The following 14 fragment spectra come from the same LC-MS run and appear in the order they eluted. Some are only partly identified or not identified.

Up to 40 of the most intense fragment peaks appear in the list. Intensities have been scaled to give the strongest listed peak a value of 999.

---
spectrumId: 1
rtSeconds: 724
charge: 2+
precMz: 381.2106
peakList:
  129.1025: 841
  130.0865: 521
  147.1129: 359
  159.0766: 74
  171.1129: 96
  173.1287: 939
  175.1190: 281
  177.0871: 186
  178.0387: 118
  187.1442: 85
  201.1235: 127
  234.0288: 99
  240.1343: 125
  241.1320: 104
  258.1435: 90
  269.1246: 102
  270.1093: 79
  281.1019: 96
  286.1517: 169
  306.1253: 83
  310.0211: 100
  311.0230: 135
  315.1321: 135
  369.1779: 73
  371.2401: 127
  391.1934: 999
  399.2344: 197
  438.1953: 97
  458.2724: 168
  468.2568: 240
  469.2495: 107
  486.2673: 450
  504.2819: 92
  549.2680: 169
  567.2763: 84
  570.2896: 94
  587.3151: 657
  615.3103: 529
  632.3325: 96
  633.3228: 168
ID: AK[Carbamidomethyl]AASEK
Assignment confidence: less likely, 20%
Next best: [Carbamidomethyl]-AKAASEK - less likely, 15%
The doubt is over which residue is modified.
Labelled peaks (first sequence):
y1-H2O	129.10
y1-NH3	130.09
y1	147.11
b2-NH3	240.13
y2-H2O	258.14
a4	371.24
b4	399.23
a5	458.27
b5-H2O	468.26
b5-NH3	469.25
b5	486.27
a6	587.32
b6	615.31

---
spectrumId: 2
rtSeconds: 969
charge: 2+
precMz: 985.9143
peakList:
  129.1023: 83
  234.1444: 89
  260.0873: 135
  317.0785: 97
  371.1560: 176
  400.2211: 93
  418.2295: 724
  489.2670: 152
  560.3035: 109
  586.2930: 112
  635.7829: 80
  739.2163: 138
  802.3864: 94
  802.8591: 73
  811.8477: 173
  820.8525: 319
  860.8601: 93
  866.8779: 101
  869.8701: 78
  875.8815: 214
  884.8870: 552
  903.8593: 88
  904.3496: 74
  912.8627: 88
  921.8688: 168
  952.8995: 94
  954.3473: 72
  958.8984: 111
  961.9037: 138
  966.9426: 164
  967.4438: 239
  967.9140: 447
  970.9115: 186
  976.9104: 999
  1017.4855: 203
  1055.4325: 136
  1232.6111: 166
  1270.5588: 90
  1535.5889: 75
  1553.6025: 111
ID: SDGAPASDSKPGSSEAAPSSK and a calcium ion in place of two protons (+37.947 Da), position not fixed by the fragments
Assignment confidence: highly likely, 90%
Labelled peaks:
y1-H2O	129.10
y2	234.14
b3	260.09
y4-H2O	400.22
y4	418.23
y5	489.27
y6	560.30
b8	739.22
y17-H2O^2	811.85
y17^2	820.85
y19-H2O^2	875.88
y19^2	884.89
b20-H2O^2	903.86
b20-NH3^2	904.35
b20^2	912.86
b10	954.35
parent-H2O^2	976.91
y11	1017.49
y13	1232.61
b17-H2O	1535.59
b17	1553.60

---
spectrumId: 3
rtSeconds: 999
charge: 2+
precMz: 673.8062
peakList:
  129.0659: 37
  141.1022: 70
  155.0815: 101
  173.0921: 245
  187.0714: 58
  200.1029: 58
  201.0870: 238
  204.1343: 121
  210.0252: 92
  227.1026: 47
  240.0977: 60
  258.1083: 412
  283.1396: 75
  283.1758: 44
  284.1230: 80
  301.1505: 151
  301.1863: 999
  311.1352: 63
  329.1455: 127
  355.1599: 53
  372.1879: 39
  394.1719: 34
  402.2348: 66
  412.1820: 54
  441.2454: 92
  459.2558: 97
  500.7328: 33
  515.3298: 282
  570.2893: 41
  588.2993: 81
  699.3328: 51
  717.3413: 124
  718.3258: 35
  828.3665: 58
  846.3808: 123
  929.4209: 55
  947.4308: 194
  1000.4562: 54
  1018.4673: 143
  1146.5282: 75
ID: unidentified

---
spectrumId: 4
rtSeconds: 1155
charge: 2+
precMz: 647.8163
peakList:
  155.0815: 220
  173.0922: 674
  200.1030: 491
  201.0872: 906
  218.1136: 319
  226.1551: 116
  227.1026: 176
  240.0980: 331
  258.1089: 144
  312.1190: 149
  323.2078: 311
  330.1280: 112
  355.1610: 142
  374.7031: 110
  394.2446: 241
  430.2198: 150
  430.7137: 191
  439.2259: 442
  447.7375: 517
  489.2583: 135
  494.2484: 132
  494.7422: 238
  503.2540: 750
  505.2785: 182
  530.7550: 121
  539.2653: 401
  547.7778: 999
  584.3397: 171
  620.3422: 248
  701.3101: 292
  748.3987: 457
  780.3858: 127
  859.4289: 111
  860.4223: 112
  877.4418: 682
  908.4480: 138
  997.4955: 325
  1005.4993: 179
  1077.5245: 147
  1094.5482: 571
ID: AEPPKAPEQEQA
Assignment confidence: more likely than not, 70%
Labelled peaks:
a2	173.09
y2-H2O	200.10
b2	201.09
y2	218.11
PK internal	226.16
EP internal	227.10
EQ-H2O internal	240.10
EQ internal	258.11
PPK internal	323.21
y3-NH3	330.13
PEQ internal	355.16
PPKA internal	394.24
b5-H2O	505.28
b10-NH3^2	530.76
b10^2	539.27
y10^2	547.78
PPKAPE internal	620.34
y6	701.31
y9	997.50
b10	1077.52
y10	1094.55

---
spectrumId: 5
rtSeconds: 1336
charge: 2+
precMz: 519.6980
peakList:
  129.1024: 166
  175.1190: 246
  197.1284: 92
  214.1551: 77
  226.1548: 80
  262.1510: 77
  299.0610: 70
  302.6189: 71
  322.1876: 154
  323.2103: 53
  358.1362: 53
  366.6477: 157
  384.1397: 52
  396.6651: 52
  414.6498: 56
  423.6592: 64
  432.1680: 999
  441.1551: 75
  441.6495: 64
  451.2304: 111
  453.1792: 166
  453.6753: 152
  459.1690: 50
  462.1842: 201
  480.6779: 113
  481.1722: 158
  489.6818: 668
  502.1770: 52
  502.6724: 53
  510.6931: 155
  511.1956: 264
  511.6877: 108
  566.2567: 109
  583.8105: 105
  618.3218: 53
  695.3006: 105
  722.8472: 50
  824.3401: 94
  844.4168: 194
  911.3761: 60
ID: not identified

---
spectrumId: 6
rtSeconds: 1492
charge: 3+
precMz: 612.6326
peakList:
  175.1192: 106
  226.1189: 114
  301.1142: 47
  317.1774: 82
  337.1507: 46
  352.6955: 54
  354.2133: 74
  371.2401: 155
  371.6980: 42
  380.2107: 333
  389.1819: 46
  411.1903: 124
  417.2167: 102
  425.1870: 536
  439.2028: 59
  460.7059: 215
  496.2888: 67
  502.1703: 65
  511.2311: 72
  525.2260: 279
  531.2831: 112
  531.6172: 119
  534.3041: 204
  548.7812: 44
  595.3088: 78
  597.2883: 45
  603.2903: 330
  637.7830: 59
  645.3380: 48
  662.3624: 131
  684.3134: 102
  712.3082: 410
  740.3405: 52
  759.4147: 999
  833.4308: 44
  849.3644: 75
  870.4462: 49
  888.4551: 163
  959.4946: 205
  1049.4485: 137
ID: M[Oxidation]D[Dehydrated]ERPIHAEPQYPVR
Assignment confidence: about even, 40%
Next best: M[Oxidation]DE[Dehydrated]RPIHAEPQYPVR - less likely, 35%; MD[Dehydrated]ERP[Oxidation]IHAEPQYPVR - less likely, 15%
The doubt is over which residue is modified.
Labelled peaks (first sequence):
y1	175.12
PQ internal	226.12
y3-NH3	354.21
y3	371.24
y6-NH3^2	371.70
y6^2	380.21
PQY internal	389.18
b7^2	439.20
ERPI internal	496.29
y13^3	531.28
y13^3+i	531.62
y4	534.30
y9^2	548.78
y5-NH3	645.34
y5	662.36
b6	740.34
y6	759.41
y7-H2O	870.45
y7	888.46
y8	959.49

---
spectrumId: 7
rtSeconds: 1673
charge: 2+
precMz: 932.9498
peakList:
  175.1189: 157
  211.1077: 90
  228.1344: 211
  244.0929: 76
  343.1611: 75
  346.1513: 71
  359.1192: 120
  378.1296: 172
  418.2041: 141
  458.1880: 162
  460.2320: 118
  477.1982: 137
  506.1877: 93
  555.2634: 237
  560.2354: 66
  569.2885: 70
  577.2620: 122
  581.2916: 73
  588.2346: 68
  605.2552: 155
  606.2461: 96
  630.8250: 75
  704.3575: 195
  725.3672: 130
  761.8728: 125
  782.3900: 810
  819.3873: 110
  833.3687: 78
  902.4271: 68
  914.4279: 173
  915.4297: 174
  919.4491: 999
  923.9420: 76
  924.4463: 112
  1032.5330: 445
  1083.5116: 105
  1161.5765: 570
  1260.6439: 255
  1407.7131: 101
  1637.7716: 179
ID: VQDDFVEIHGK[Acetyl]HNER
Assignment confidence: highly likely, 90%
Calculated monoisotopic mass: 1863.8864 Da
Labelled peaks:
y1	175.12
b2-NH3	211.11
b2	228.13
QD internal	244.09
b3	343.16
QDD internal	359.12
DDF internal	378.13
y3	418.20
b4	458.19
y7^2	460.23
DDFV internal	477.20
QDDF internal	506.19
y4	555.26
a5	577.26
y9^2	581.29
b5-NH3	588.23
b5	605.26
y10^2	630.83
y11^2	704.36
y5	725.37
y12^2	761.87
y6	782.39
y13^2	819.39
b7	833.37
y7-NH3	902.43
y7	919.45
parent-H2O^2	923.94
parent-H2O^2+i	924.45
y8	1032.53
b9	1083.51
y9	1161.58
y10	1260.64
y11	1407.71
y13	1637.77

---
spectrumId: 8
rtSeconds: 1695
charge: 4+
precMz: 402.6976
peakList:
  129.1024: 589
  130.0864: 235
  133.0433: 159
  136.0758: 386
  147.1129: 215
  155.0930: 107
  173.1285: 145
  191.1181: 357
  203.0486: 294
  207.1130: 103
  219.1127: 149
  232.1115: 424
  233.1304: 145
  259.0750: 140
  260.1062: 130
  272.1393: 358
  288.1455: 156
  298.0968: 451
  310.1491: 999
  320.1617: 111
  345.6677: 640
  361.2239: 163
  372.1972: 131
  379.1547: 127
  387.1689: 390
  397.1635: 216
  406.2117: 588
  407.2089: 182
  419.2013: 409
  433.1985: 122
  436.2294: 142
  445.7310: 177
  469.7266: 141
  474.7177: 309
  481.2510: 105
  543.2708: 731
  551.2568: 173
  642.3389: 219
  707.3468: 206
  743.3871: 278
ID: M[Oxidation]E[Dehydrated]KPYAFTVHC[Carbamidomethyl]VK
Assignment confidence: highly likely, 85%
Calculated monoisotopic mass: 1606.7636 Da
Labelled peaks:
y1-H2O	129.10
y1-NH3	130.09
imm. C(cam)	133.04
imm. Y	136.08
y1	147.11
b2	259.08
y4^2	272.14
AFT internal	320.16
y6^2	372.20
b3	387.17
VHC[Carbamidomethyl] internal	397.16
y3	406.21
b7^2	433.20
y7^2	445.73
b8-H2O^2	474.72
y8^2	481.25
y4	543.27
y5	642.34
y6	743.39

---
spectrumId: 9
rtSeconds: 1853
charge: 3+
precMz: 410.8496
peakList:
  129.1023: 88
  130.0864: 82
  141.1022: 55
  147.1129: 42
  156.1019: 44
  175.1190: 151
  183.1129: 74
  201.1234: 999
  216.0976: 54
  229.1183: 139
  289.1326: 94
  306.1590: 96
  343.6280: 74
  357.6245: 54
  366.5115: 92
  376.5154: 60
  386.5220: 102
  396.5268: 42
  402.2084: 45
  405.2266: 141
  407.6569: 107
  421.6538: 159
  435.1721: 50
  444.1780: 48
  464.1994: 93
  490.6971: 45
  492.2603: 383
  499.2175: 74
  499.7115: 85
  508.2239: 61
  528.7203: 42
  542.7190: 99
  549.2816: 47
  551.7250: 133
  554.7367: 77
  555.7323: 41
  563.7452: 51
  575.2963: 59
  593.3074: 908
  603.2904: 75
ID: unidentified

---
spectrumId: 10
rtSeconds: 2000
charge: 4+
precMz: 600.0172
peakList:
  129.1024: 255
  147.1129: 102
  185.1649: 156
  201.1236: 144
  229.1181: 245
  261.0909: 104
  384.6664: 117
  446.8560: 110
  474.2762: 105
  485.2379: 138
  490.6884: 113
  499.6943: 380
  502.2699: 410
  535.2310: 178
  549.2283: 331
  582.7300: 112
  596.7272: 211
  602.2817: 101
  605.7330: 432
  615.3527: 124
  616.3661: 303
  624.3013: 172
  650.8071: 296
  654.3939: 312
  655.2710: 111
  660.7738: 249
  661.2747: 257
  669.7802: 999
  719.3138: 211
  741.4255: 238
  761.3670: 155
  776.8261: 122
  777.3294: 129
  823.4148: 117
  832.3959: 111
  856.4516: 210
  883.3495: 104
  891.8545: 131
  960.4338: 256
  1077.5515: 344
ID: KMEIIDDDVPSFHAHGYQEK with a calcium ion in place of two protons (+37.947 Da); the site is not settled
Assignment confidence: highly likely, 90%
Labelled peaks:
y1-H2O	129.10
y1	147.11
a4	474.28
b8-H2O^2	490.69
b8^2	499.69
b4	502.27
y18^4	535.23
b9^2	549.23
y10^2	602.28
b5	615.35
y5	624.30
y11^2	650.81
y13^2	776.83
y13^2+i	777.33
y7	832.40
y15-NH3^2	883.35
y15^2	891.85

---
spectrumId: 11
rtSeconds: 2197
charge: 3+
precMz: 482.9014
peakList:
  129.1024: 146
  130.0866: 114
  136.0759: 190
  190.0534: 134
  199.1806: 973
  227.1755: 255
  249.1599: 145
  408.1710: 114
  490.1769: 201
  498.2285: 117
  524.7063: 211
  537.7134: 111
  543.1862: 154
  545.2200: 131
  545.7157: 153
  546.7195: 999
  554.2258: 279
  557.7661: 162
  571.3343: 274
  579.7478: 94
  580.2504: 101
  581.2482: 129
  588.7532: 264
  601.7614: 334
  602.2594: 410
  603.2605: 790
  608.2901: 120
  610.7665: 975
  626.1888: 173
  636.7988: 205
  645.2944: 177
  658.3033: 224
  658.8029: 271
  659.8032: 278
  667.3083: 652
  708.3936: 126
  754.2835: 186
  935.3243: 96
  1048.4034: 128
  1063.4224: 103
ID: no reliable match

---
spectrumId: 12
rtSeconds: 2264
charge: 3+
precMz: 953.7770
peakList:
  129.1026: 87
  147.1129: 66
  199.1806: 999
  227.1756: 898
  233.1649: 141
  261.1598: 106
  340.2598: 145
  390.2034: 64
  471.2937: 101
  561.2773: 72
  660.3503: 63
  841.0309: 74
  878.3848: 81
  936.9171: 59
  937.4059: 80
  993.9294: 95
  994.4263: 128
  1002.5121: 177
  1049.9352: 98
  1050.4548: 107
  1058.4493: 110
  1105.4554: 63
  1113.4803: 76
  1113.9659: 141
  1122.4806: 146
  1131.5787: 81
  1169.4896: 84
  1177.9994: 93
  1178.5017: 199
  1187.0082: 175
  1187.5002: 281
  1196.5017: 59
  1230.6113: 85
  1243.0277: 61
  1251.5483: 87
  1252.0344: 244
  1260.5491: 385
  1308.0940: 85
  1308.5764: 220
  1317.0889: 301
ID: unassigned

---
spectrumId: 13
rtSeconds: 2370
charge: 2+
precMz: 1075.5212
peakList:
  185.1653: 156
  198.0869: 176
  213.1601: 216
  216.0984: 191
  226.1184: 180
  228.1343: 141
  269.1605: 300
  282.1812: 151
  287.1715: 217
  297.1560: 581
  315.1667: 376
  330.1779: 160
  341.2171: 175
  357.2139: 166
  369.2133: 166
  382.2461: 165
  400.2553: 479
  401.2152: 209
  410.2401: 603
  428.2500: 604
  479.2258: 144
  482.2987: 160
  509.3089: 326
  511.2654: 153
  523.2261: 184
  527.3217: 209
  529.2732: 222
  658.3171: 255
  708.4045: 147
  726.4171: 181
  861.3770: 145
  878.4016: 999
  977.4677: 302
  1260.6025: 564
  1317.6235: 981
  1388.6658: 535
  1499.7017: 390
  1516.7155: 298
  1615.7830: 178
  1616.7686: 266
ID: [Carbamidomethyl]-VAASNIVQM[Oxidation]KDDHDKMFK
Assignment confidence: less likely, 15%
Next best: VAASNIVQM[Oxidation]KDDHDKM[Carbamidomethyl]FK - less likely, 5%; VAASNIVQM[Oxidation]KDDH[Carbamidomethyl]DKMFK - less likely, 5%
The doubt is over which residue is modified.
Labelled peaks (first sequence):
b2	228.13

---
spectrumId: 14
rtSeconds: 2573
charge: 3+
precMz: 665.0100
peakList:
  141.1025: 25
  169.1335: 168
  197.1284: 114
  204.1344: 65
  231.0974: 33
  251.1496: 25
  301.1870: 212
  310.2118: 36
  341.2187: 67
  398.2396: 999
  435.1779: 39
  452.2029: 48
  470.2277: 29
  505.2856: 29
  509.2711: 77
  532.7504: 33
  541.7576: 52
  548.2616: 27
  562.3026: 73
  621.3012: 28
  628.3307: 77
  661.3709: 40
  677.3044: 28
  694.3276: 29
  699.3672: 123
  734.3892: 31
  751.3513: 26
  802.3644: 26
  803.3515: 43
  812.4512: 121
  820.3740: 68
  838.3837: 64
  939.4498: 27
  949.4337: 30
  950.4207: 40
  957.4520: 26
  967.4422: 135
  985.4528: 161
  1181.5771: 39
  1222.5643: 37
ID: no reliable match

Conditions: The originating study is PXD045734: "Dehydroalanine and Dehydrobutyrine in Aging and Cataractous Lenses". Organism of origin: Homo sapiens. The peptides result from digestion with trypsin. For these measurements the instrument was Q Exactive and fragmentation was done by HCD.